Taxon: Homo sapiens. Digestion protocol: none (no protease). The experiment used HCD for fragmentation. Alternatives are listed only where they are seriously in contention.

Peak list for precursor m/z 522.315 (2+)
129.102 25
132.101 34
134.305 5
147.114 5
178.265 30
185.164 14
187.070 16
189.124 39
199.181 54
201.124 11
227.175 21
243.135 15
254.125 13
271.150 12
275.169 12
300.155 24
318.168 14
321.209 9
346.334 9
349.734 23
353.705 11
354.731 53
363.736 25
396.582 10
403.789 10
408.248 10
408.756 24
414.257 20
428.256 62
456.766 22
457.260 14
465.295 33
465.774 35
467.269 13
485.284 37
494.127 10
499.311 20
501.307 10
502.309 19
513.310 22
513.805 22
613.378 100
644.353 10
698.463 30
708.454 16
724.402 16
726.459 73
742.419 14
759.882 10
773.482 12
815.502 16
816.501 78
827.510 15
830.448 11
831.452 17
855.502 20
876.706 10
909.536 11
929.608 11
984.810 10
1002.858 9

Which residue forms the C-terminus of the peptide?
L/I, that is, leucine or isoleucine.

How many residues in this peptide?
A total of 9 residues.

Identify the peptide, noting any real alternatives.
NRLTKIEGL
Conf.: firm

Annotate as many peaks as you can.
132.101 = y1, 189.124 = y2, 318.168 = y3, 773.482 = y7, 465.295 = y8^2, 271.150 = b2, 485.284 = b4, 613.378 = b5, 726.459 = b6, 363.736 = b6^2, 855.502 = b7, 428.256 = b7^2, 456.766 = b8^2, 300.155 = y3-H2O, 254.125 = b2-NH3, 467.269 = b4-H2O, 708.454 = b6-H2O, 354.731 = b6-H2O^2, 698.463 = a6, 827.510 = a7, 513.310 = p-H2O^2, 513.805 = p-NH3^2, 187.070 = EG internal, 243.135 = IE internal

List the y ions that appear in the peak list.
y1, y2, y3, y7 and y8.

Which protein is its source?
Protein phosphatase 1 regulatory subunit 7 (PPP1R7, Q15435), residues 240 to 248.

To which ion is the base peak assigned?
The ion b5 gives the peak at m/z 613.378; it corresponds to the first 5 residues (NRLTK), charge 1+.

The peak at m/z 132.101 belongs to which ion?
m/z 132.101: y1, the last residue (L), charge 1+.